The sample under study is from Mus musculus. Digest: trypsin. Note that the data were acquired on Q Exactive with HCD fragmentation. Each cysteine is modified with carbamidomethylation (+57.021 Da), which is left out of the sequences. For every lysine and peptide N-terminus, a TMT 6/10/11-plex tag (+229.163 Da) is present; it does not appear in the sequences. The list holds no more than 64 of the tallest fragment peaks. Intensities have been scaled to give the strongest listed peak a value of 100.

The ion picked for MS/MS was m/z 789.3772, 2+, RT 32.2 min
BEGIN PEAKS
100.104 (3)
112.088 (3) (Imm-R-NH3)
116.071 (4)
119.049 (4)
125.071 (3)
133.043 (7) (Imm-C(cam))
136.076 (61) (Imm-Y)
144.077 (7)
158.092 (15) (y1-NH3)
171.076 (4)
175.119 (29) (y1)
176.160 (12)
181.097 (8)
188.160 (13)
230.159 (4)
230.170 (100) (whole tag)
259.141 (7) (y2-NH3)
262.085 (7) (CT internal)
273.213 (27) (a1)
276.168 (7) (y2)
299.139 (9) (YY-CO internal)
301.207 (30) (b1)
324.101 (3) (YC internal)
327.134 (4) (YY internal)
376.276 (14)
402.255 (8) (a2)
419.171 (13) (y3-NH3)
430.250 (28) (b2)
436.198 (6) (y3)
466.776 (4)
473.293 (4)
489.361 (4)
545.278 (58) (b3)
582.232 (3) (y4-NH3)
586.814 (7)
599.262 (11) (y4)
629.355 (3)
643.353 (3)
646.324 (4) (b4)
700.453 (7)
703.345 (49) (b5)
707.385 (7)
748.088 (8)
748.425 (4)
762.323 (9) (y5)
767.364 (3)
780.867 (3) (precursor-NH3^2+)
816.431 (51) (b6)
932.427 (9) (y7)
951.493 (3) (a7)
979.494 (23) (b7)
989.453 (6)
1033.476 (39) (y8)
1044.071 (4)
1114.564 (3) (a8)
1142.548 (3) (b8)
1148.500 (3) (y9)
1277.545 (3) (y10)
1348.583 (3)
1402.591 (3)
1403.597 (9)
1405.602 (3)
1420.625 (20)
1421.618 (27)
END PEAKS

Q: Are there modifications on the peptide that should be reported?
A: None.

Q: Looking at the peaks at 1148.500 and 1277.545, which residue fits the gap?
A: It works out to 129.045, which fits glutamate (E) (residue mass 129.043).

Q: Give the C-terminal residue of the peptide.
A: Arginine, symbol R.

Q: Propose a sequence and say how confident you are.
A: AEDTGIYYCTR [0.99]

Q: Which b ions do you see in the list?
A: b1, b2, b3, b4, b5, b6, b7 and b8.

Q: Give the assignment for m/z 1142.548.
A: Ion b8 is the peak at m/z 1142.548: the first 8 residues (AEDTGIYY), charge 1+.

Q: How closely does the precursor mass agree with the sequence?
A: Calculated m/z 789.3770 implies an error of +0.3 ppm.